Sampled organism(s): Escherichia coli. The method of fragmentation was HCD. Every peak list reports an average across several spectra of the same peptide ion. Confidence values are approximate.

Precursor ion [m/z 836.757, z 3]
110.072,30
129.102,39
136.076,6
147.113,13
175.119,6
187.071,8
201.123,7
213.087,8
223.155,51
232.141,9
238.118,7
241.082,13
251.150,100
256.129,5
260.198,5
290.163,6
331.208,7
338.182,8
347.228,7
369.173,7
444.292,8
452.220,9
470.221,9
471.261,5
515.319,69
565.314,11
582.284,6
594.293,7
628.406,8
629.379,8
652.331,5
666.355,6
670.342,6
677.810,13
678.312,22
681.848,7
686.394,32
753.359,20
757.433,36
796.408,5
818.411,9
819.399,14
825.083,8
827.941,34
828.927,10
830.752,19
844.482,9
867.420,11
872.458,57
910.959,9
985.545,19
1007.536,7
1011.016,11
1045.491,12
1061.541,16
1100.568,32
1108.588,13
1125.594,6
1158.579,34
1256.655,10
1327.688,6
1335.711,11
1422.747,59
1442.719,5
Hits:
1. (+42.01)-TDKTSLSYKDAGVDIDAGNALVGR [very high, 99%]
Molecular formula: C106H174N30O40
Monoisotopic mass: 2507.2504 Da
Matched intensity: 39%
From protein: Phosphoribosylformylglycinamidine cyclo-ligase (purM, P08178)
Residues: 2-25
Organism: Escherichia coli
Order not fixed by the main ion series: T1-D2, S5-L6, S7-K9, G12-V13, N19-A20
Fragment annotation:
| m/z | ion |
|---|---|
| 136.076 | immonium Y |
| 175.119 | y1 |
| 187.071 | int. DA |
| 201.123 | int. SL |
| 232.141 | y2 |
| 241.082 | b2-18 |
| 331.208 | y3 |
| 369.173 | b3-18 |
| 444.292 | y4 |
| 470.221 | b4-18 |
| 582.284 | b10-18^2+ |
| 629.379 | y6 |
| 670.342 | b6-18 |
| 686.394 | y7 |
| 753.359 | b14-18^2+ |
| 757.433 | y8 |
| 830.752 | p-18^3+ |
| 872.458 | y9 |
| 910.959 | y18^2+ |
| 985.545 | y10 |
| 1011.016 | y20^2+ |
| 1061.541 | y21^2+ |
| 1100.568 | y11 |
| 1125.594 | y22^2+ |
| 1158.579 | b23-18^2+ |
| 1256.655 | y13 |
| 1327.688 | y14 |
| 1442.719 | y15 |